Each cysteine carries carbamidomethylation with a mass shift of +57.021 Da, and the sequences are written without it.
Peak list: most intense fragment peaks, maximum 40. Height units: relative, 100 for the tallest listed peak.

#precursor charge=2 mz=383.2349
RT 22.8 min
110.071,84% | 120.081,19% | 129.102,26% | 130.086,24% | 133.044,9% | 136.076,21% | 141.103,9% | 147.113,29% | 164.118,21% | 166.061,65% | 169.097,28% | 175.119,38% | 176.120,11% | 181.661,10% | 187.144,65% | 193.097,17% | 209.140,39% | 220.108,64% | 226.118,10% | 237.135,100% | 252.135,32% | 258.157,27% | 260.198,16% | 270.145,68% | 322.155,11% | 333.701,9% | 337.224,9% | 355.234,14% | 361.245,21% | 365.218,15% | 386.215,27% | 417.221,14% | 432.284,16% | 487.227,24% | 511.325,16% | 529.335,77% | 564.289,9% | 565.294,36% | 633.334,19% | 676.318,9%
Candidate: VHPATLK
How sure: 99%
Modified residues: none
Formula: C35H60N10O9
Precursor error: +1.0 ppm
Matched intensity: 48%
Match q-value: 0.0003
Measured neutral mass: 764.455 Da
Stretches of unproven order: none
Labelled peaks: 147.113: y1; 260.198: y2; 361.245: y3; 432.284: y4; 529.335: y5; 333.701: y6++; 237.135: b2; 129.102: y1-H2O; 130.086: y1-NH3; 511.325: y5-H2O; 209.140: a2; 252.135: internal PAT-H2O; 270.145: internal PAT; 110.071: immonium H

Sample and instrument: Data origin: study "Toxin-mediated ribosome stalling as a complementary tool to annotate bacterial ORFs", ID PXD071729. Organism(s): Mycobacterium tuberculosis H37Rv. The peptides result from digestion with trypsin. Recorded on Orbitrap Eclipse.